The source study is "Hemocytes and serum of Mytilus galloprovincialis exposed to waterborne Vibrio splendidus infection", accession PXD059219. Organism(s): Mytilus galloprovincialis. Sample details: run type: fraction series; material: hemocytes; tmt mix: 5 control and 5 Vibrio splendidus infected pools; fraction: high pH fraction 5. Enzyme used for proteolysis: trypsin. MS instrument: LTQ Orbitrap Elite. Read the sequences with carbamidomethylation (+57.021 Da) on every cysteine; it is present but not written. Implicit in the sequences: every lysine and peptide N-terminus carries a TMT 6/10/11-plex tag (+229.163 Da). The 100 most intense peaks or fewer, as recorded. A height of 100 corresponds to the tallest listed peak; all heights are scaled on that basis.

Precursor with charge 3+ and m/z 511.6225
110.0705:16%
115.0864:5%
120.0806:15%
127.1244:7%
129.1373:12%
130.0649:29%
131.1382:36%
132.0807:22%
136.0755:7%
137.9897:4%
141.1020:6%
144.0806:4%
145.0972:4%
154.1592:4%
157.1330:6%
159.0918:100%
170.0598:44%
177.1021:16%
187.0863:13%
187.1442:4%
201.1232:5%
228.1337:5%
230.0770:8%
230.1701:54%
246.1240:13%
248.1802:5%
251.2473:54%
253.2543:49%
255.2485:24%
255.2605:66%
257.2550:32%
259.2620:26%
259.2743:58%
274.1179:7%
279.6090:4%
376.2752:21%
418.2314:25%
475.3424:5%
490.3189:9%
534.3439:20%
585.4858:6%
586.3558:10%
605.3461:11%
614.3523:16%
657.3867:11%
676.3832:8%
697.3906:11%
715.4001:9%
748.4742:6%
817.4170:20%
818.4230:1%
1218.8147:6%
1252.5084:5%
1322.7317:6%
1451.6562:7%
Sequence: MGPVTAAADNK (90%)
Modified residues: only the fixed ones
From protein: Ras-related protein Rab-1A (MGAL_10B072540, A0A8B6HND2)
Protein positions: 166-176
Observed mass: 1531.846 Da
Labelled peaks:
y1: 376.2752
y2: 490.3189
y3: 605.3461
y4: 676.3832
b2: 418.2314
b4: 614.3523
b5: 715.4001
b5-H2O: 697.3906
a4: 586.3558
cleaved tag: 230.1701
reporter: 127.1244
reporter: 129.1373
reporter: 131.1382